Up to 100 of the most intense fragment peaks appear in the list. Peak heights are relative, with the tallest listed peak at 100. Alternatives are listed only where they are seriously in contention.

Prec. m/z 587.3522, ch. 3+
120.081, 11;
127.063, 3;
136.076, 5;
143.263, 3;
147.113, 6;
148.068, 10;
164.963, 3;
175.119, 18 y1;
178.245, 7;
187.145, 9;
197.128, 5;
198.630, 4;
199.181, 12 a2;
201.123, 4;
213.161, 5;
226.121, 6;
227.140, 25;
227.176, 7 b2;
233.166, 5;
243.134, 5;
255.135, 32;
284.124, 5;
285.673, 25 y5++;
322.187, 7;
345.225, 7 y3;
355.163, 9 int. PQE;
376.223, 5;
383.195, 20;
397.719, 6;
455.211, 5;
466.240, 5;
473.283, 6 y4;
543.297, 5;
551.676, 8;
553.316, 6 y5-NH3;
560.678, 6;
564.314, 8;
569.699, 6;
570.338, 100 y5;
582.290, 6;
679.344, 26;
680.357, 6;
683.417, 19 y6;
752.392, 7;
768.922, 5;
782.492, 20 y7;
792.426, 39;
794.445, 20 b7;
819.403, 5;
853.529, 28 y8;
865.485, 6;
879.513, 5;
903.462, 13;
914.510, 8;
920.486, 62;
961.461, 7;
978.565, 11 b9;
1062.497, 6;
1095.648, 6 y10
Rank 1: LLVNPQEIAVIPQGIR (firm, 99%)
Elemental formula: C80H138N22O22
Mass error: -0.5 ppm
Matched intensity: 40%
Bond coverage: 10 of 15
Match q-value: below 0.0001
Protein match: Homogentisate 1,2-dioxygenase (hgo-1, Q9Y041)
Protein positions: 175-190
Precursor neutral mass: 1759.035 Da
Order not fixed by the main ion series: V3-Q6, G14-I15

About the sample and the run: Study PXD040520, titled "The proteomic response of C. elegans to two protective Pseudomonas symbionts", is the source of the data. Material from Caenorhabditis elegans was analysed. The study asks how two protective Pseudomonas isolates from the natural C. elegans microbiota change the host proteome. Wild-type worms were raised on peptone-free medium plates with lawns of P. lurida MYb11, P. fluorescens MYb115 or the control E. coli OP50, and were harvested as young adults, with four biological replicates per diet. Proteins were proteolysed with trypsin. MS2 spectra: HCD, acquired on Orbitrap Fusion Lumos.